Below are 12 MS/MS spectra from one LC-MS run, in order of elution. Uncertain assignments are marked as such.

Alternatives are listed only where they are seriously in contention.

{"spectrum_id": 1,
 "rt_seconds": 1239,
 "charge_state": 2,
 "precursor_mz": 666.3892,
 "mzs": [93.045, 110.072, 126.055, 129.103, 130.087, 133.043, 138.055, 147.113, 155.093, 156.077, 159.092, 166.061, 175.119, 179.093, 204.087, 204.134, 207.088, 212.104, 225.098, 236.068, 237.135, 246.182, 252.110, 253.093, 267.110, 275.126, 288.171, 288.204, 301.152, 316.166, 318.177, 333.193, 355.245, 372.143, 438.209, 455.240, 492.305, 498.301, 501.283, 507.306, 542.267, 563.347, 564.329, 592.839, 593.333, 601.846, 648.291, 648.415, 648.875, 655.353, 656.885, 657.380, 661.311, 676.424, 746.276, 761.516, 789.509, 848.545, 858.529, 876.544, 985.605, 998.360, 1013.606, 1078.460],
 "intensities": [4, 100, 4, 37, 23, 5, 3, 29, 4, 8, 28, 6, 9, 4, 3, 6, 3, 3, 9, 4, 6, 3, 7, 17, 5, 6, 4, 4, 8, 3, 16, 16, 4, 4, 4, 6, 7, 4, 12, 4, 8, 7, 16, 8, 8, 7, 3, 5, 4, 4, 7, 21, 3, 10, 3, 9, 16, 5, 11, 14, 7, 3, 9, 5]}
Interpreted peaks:
147.113 → y1 +K
204.134 → y2 +G
318.177 → y3 +N
455.240 → y4 +H
542.267 → y5 +S
655.353 → y6 +L
355.245 → b3 +RVV
492.305 → b4 +H
563.347 → b5 +A
676.424 → b6 +I
789.509 → b7 +L
876.544 → b8 +S
1013.606 → b9 +H
507.306 → b9++
564.329 → b10++ +N
592.839 → b11++ +G
129.103 → y1-H2O
130.087 → y1-NH3
301.152 → y3-NH3
438.209 → y4-NH3
858.529 → b8-H2O
498.301 → b9-H2O++
761.516 → a7
848.545 → a8
985.605 → a9
656.885 → precursor-H2O++
657.380 → precursor-NH3++
207.088 → internal SH-H2O
225.098 → internal SH
237.135 → internal VH
252.110 → internal HN
110.072 → imm. H
Candidate: RVVHAILSHNGK isolated at M+1
Certainty: very high
Modified residues: none
Formula: C58H99N21O15
Intensity explained: 67%
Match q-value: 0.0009

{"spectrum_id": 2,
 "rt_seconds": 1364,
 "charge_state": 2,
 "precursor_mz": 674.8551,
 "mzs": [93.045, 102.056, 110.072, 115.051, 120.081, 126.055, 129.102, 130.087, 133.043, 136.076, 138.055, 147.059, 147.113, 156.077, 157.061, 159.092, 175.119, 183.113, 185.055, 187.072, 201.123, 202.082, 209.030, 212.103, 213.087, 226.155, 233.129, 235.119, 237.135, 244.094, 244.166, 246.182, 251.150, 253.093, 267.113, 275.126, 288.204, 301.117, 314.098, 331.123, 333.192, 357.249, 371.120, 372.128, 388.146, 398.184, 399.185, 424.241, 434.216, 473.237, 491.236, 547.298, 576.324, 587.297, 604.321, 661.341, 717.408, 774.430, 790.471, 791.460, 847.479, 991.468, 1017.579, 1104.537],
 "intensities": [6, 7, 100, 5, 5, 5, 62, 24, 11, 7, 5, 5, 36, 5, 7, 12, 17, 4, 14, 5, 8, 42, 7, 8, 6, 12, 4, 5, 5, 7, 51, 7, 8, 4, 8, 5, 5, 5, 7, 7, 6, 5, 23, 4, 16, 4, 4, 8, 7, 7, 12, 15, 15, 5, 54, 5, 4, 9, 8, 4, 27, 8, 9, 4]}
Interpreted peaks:
147.113 → y1 +K
244.166 → y2 +P
357.249 → y3 +I
790.471 → y7
847.479 → y8 +G
424.241 → y8++
1017.579 → y10 +GI
202.082 → b2 +SN
331.123 → b3 +E
388.146 → b4 +G
991.468 → b10
1104.537 → b11 +I
129.102 → y1-H2O
130.087 → y1-NH3
226.155 → y2-H2O
185.055 → b2-NH3
314.098 → b3-NH3
371.120 → b4-NH3
187.072 → internal EG
244.094 → internal NE
251.150 → internal HI
434.216 → internal PAQH
547.298 → internal PAQHI
102.056 → imm. E
110.072 → imm. H
Candidate: SNEGIGPAQHIPK isolated at M+1
Certainty: very high
Modified residues: none
Formula: C58H94N18O19
Intensity explained: 63%
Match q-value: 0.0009

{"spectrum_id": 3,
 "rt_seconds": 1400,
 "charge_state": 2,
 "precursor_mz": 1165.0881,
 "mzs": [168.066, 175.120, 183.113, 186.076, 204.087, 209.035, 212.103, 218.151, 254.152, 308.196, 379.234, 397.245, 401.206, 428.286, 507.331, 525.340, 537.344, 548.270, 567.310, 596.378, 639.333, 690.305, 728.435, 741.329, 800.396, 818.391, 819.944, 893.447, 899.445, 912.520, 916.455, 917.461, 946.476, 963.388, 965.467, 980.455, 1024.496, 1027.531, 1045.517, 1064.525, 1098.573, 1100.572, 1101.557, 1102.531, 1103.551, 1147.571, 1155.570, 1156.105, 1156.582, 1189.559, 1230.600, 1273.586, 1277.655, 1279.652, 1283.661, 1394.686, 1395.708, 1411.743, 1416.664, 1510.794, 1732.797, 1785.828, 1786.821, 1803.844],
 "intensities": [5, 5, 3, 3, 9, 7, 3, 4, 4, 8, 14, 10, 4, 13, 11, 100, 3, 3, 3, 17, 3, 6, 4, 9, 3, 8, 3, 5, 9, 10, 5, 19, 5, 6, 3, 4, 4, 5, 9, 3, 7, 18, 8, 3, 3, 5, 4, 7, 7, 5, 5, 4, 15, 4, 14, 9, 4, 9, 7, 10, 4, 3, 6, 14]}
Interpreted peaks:
218.151 → y2 +AK
428.286 → y4 +PL
525.340 → y5 +P
596.378 → y6 +A
912.520 → y9 +STQ
1027.531 → y10 +D
1098.573 → y11 +A
1283.661 → y13 +GQ
1411.743 → y14 +Q
1510.794 → y15 +V
819.944 → y16++ +K
1064.525 → y21++
401.206 → b4
690.305 → b7 +SSD
818.391 → b8 +K
917.461 → b9 +V
1045.517 → b10 +Q
1102.531 → b11 +G
1230.600 → b12 +Q
1416.664 → b14 +AD
1732.797 → b17 +STQ
1803.844 → b18 +A
1394.686 → y14-NH3
183.113 → b2-H2O
254.152 → b3-H2O
899.445 → b9-H2O
1785.828 → b18-H2O
1786.821 → b18-NH3
1155.570 → precursor-H2O++
308.196 → internal PPL
379.234 → internal APPL
Candidate: VTAESSDKVQGQADSTQAPPLAK isolated at M+1
Certainty: very high
Modified residues: none
Formula: C97H162N28O38
Intensity explained: 63%
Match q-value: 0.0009

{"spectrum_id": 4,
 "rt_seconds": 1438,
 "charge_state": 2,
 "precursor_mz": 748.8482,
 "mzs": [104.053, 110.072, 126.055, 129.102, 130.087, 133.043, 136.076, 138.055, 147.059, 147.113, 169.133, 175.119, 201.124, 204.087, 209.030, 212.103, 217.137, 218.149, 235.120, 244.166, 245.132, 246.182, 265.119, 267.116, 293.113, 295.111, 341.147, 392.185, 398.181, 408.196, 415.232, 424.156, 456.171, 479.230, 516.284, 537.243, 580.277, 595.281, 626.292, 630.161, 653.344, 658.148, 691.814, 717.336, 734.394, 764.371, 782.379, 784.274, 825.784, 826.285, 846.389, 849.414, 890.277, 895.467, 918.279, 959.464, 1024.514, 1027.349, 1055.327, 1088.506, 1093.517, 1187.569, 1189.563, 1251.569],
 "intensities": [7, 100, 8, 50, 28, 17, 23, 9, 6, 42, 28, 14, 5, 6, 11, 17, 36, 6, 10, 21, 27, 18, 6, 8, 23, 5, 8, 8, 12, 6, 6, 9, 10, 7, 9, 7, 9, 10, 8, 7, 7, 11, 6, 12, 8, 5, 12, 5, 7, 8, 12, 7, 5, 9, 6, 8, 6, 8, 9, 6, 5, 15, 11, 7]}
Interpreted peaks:
147.113 → y1 +K
218.149 → y2 +A
479.230 → y5 +GGM[Oxidation]
580.277 → y6 +T
717.336 → y7 +H
959.464 → y9 +IE
1088.506 → y10 +E
1251.569 → y11 +Y
626.292 → y11++
691.814 → y12++ +M
245.132 → b2 +IM
408.196 → b3 +Y
537.243 → b4 +E
129.102 → y1-H2O
130.087 → y1-NH3
201.124 → y2-NH3
415.232 → y5-CH4SO
782.379 → y8-CH4SO
895.467 → y9-CH4SO
1024.514 → y10-CH4SO
1187.569 → y11-CH4SO
217.137 → a2
265.119 → internal YE-CO
267.116 → internal MY-CO
293.113 → internal YE
295.111 → internal MY
424.156 → internal MYE
104.053 → imm. M
110.072 → imm. H
136.076 → imm. Y
Candidate: IMYEIEHTGGM[Oxidation]AK isolated at M+1
Certainty: very high
Modified residues: oxidation on M11
Formula: C64H102N16O21S2
Intensity explained: 59%
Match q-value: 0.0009

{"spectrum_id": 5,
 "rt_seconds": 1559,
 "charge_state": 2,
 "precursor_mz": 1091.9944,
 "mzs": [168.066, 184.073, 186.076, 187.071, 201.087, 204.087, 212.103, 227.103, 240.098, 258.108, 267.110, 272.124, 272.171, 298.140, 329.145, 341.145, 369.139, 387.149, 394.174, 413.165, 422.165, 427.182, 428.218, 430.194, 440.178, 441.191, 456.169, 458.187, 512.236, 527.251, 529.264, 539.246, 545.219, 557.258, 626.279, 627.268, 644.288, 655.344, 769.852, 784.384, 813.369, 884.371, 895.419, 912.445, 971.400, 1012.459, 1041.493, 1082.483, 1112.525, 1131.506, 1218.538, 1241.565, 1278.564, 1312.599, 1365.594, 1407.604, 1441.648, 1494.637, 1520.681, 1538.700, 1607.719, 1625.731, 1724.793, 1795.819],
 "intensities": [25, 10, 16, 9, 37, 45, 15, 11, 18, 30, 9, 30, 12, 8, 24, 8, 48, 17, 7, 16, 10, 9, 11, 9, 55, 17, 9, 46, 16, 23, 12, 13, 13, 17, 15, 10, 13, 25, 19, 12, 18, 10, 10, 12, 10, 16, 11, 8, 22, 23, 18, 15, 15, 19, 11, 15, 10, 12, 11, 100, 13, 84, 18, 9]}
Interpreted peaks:
527.251 → y4
655.344 → y5 +K
784.384 → y6 +E
912.445 → y7 +Q
1041.493 → y8 +E
1112.525 → y9 +A
1241.565 → y10 +E
1312.599 → y11 +A
1441.648 → y12 +E
1538.700 → y13 +P
769.852 → y13++
1625.731 → y14 +S
813.369 → y14++
1724.793 → y15 +V
1795.819 → y16 +A
187.071 → b2 +EG
258.108 → b3 +A
387.149 → b4 +E
458.187 → b5 +A
557.258 → b6 +V
644.288 → b7 +S
895.419 → y7-NH3
1520.681 → y13-H2O
1607.719 → y14-H2O
240.098 → b3-H2O
369.139 → b4-H2O
440.178 → b5-H2O
539.246 → b6-H2O
626.279 → b7-H2O
430.194 → a5
529.264 → a6
1082.483 → precursor-H2O++
201.087 → internal AE
227.103 → internal PE
267.110 → internal HE
272.124 → internal AEA
298.140 → internal PEA
329.145 → internal AEQ
427.182 → internal PEAE
Candidate: EGAEAVSPEAEAEQEKHEEL isolated at M+1
Certainty: very high
Modified residues: none
Formula: C90H140N24O39
Intensity explained: 70%
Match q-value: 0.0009

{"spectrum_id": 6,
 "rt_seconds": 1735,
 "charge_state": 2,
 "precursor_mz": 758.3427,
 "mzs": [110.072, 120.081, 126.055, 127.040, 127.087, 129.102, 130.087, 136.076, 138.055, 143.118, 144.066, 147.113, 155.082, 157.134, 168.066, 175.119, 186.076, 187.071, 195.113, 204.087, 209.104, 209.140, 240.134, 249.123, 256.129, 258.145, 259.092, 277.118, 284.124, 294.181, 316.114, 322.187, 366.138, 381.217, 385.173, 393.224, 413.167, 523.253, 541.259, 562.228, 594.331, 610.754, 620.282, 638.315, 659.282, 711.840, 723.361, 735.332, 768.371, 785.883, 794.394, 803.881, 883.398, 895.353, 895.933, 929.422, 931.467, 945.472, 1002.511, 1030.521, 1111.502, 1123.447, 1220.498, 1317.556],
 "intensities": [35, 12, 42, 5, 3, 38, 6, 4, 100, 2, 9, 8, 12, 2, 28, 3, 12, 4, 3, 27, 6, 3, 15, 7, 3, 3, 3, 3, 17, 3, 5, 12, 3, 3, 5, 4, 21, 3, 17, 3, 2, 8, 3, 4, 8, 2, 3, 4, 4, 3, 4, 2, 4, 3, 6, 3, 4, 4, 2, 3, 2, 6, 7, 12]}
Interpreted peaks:
147.113 → y1 +K
768.371 → y7
883.398 → y8 +D
1111.502 → y10 +DI
620.282 → y11++ +Q
277.118 → b2 +FE
129.102 → y1-H2O
130.087 → y1-NH3
249.123 → a2
120.081 → imm. F
136.076 → imm. Y
Candidate: FEQDIDC[Propionamide]GGGYIK
Certainty: low

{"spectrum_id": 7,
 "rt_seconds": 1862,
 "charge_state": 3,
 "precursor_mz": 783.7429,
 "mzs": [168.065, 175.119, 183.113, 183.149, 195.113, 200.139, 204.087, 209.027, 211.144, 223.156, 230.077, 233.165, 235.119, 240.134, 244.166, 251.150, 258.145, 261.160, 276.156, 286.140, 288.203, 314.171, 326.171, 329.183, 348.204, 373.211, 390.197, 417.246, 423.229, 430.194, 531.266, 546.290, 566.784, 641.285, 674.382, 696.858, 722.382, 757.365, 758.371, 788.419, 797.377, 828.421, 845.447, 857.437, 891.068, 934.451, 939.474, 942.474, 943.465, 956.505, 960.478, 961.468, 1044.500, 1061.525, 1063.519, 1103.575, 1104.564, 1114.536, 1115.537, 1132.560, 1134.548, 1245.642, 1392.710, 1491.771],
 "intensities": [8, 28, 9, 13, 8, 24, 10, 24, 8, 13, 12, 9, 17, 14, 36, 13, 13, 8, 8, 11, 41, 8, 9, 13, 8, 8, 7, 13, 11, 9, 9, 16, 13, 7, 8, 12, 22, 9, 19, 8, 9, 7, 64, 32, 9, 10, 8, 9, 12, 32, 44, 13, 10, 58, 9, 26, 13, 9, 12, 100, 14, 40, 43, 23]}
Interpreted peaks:
175.119 → y1 +R
288.203 → y2 +I
417.246 → y3 +E
546.290 → y4 +E
674.382 → y5 +K
788.419 → y6 +N
845.447 → y7 +G
423.229 → y7++
960.478 → y8 +D
1061.525 → y9 +T
531.266 → y9++
1132.560 → y10 +A
566.784 → y10++
1245.642 → y11 +I
1392.710 → y12 +F
696.858 → y12++
1491.771 → y13 +V
200.139 → b2 +AK
329.183 → b3 +E
758.371 → b7
857.437 → b8 +V
956.505 → b9 +V
1103.575 → b10 +F
828.421 → y7-NH3
942.474 → y8-H2O
1044.500 → y9-NH3
1115.537 → y10-NH3
183.113 → b2-NH3
939.474 → b9-NH3
233.165 → internal FI-CO
240.134 → internal KE-H2O
258.145 → internal KE
261.160 → internal FI
314.171 → internal DVV
430.194 → internal NSLD
Candidate: AKENSLDVVFIATDGNKEEIR isolated at M+1
Certainty: very high
Modified residues: none
Formula: C101H166N28O36
Intensity explained: 70%
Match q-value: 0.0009

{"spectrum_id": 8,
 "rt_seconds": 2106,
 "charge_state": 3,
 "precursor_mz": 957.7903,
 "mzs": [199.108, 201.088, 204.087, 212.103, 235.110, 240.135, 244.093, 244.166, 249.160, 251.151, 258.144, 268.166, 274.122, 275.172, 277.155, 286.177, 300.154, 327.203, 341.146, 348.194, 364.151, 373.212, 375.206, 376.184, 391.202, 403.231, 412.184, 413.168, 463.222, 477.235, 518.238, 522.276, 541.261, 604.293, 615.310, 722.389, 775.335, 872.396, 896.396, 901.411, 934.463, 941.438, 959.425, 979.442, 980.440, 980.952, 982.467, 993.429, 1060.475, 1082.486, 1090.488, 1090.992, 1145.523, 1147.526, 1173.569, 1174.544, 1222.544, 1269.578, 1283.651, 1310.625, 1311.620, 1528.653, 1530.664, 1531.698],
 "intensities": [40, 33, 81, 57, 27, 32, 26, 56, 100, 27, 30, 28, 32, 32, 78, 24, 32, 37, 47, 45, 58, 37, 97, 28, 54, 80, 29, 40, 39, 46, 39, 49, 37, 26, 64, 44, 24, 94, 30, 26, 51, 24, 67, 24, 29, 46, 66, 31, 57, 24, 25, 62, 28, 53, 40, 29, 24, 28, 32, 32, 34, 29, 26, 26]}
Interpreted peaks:
275.172 → y3 +GAK
403.231 → y5 +GA
615.310 → y7 +PD
775.335 → y8 +C[Carbamidomethyl]
872.396 → y9 +P
959.425 → y10 +S
1060.475 → y11 +T
1173.569 → y12 +L
1310.625 → y13 +H
980.440 → y20++
1090.488 → y22++ +GY
277.155 → b2 +IY
348.194 → b3 +A
477.235 → b4 +E
258.144 → y3-NH3
249.160 → a2
244.093 → internal DGA
300.154 → internal AEV
341.146 → internal PDGA
364.151 → internal YAE
463.222 → internal YAEV
1090.992 → y22++ iso1
1311.620 → y13 iso1
Candidate: IYAEVLGYGLSGDGYHLTSPC[Carbamidomethyl]PDGAGAK isolated at M+3
Certainty: very high
Modified residues: carbamidomethylation on C21
Formula: C127H190N32O42S
Intensity explained: 42%
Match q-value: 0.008

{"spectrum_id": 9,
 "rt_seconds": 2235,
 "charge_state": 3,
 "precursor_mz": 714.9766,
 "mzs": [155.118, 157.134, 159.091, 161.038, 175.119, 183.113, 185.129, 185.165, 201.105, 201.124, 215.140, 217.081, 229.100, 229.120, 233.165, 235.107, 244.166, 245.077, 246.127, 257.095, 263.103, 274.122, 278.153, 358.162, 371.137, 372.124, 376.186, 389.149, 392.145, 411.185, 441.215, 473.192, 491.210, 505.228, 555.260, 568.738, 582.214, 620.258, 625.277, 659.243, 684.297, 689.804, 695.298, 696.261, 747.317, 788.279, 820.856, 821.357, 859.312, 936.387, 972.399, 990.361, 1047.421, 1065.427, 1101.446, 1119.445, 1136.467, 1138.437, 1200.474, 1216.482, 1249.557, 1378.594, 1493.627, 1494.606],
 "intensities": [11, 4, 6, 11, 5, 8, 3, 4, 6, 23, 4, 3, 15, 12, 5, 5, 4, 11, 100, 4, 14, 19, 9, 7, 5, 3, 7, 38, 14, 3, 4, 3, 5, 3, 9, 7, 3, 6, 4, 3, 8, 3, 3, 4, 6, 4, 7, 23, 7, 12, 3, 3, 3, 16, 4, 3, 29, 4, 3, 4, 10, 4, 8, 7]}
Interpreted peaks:
278.153 → y2 +MK
441.215 → y3 +Y
555.260 → y4 +N
684.297 → y5 +E
821.357 → y6 +H
411.185 → y6++
936.387 → y7 +D
1065.427 → y8 +E
1136.467 → y9 +A
568.738 → y9++
1249.557 → y10 +L
625.277 → y10++
1378.594 → y11 +E
689.804 → y11++
1493.627 → y12 +D
747.317 → y12++
820.856 → y13++ +F
274.122 → b2 +C[Carbamidomethyl]L
389.149 → b3 +D
1047.421 → y8-H2O
1119.445 → y9-NH3
371.137 → b3-H2O
246.127 → a2
157.134 → internal LA-CO
185.129 → internal LA
201.124 → internal LD-CO
217.081 → internal DE-CO
229.120 → internal LD
235.107 → internal FD-CO
245.077 → internal DE
263.103 → internal FD
358.162 → internal DEL
376.186 → internal DLF
392.145 → internal FDE
491.210 → internal DLFD
505.228 → internal LFDE
Candidate: C[Carbamidomethyl]LDLFDELAEDHENYMK isolated at M+1
Certainty: very high
Modified residues: carbamidomethylation on C1
Formula: C92H136N22O33S2
Intensity explained: 75%
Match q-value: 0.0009

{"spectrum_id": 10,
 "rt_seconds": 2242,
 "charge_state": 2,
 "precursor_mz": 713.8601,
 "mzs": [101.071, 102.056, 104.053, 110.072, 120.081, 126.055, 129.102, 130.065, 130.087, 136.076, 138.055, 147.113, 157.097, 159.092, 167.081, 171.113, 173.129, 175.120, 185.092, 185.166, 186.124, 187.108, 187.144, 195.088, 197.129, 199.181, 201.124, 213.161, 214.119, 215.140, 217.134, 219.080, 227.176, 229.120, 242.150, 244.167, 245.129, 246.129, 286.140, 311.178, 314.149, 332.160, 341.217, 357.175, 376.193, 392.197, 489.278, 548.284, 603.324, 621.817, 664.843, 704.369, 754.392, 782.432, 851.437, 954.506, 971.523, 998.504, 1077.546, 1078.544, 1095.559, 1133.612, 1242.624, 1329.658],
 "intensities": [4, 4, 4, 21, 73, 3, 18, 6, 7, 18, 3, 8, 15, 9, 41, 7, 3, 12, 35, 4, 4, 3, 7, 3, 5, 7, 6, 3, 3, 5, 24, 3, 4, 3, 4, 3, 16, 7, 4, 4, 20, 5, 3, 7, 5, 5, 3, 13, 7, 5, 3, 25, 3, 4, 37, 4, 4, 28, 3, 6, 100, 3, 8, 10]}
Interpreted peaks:
175.120 → y1 +R
376.193 → y3 +NS
489.278 → y4 +L
603.324 → y5 +N
704.369 → y6 +T
851.437 → y7 +F
998.504 → y8 +F
1095.559 → y9 +P
548.284 → y9++
1242.624 → y10 +F
621.817 → y10++
1329.658 → y11 +S
185.092 → b2 +PS
332.160 → b3 +F
1077.546 → y9-H2O
167.081 → b2-H2O
314.149 → b3-H2O
157.097 → a2
217.134 → internal FP-CO
245.129 → internal FP
392.197 → internal FPF
120.081 → imm. F
Candidate: PSFPFFTNLNSR
Certainty: very high
Modified residues: none
Formula: C67H95N17O18
Intensity explained: 68%
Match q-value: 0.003

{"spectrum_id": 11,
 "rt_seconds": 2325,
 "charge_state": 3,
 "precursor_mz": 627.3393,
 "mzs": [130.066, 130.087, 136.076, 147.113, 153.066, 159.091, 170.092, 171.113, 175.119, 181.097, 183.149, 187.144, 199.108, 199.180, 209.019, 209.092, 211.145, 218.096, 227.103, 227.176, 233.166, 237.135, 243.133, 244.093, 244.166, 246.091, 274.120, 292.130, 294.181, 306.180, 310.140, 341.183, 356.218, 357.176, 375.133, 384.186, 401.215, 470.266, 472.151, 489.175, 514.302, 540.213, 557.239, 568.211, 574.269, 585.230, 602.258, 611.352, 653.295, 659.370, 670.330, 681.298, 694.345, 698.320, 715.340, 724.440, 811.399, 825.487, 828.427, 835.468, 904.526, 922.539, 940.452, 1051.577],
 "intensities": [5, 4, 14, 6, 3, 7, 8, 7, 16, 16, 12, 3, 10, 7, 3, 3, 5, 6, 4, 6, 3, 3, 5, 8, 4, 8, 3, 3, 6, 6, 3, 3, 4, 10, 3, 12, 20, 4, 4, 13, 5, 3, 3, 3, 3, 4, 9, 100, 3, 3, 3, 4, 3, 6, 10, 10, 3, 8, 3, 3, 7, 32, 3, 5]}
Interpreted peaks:
175.119 → y1 +R
401.215 → y3 +PE
514.302 → y4 +L
611.352 → y5 +P
306.180 → y5++
724.440 → y6 +L
825.487 → y7 +T
922.539 → y8 +P
1051.577 → y9 +E
246.091 → b2 +NM
489.175 → b4 +NE
602.258 → b5 +I
715.340 → b6 +L
828.427 → b7 +I
384.186 → y3-NH3
904.526 → y8-H2O
472.151 → b4-NH3
585.230 → b5-NH3
698.320 → b6-NH3
811.399 → b7-NH3
940.452 → b8-NH3
218.096 → a2
574.269 → a5
171.113 → internal PT-CO
181.097 → internal PT-H2O
183.149 → internal LP-CO
199.108 → internal PT
199.180 → internal IL-CO
209.092 → internal EP-H2O
211.145 → internal LP
227.103 → internal EP
227.176 → internal IL
243.133 → internal EI
244.093 → internal NE
356.218 → internal EIL
357.176 → internal NEI
375.133 → internal MNE
Candidate: NMNEILIEPTLPLPER isolated at M+1
Certainty: very high
Modified residues: none
Formula: C83H139N21O26S
Intensity explained: 78%
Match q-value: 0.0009

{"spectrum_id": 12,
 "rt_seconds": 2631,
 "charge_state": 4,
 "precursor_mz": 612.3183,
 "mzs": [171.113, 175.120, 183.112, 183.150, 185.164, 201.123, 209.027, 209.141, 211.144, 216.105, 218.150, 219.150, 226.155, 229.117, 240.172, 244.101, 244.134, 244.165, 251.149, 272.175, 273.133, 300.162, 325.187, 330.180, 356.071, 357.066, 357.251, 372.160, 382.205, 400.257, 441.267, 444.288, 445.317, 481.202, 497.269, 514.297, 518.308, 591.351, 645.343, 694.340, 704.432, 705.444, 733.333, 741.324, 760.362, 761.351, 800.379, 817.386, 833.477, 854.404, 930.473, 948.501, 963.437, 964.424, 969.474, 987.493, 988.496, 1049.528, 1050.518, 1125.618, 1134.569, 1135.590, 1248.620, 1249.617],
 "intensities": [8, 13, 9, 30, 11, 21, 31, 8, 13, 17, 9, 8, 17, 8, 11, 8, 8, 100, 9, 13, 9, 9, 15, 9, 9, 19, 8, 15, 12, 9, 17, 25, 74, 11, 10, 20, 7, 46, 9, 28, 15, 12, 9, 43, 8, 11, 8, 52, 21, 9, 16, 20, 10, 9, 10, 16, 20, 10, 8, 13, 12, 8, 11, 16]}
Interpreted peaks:
244.165 → y2 +PK
357.251 → y3 +L
444.288 → y4 +S
591.351 → y5 +F
704.432 → y6 +L
833.477 → y7 +E
948.501 → y8 +D
1134.569 → y9 +W
1248.620 → y10 +N
400.257 → b4
514.297 → b5 +N
645.343 → b6 +M
760.362 → b7 +D
817.386 → b8 +G
930.473 → b9 +L
987.493 → b10 +G
226.155 → y2-H2O
497.269 → b5-NH3
969.474 → b10-H2O
325.187 → internal PIN
382.205 → internal GPIN
988.496 → b10 iso1
1249.617 → y10 iso1
Candidate: KGTINMDGLGPINWDELFSLPK isolated at M+1
Certainty: high
Modified residues: none
Formula: C111H173N27O33S
Intensity explained: 45%
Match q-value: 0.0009

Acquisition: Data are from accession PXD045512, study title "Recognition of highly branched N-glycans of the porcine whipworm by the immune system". Sample source (organism): Trichuris suis. Digested with trypsin. These spectra were measured on Q Exactive.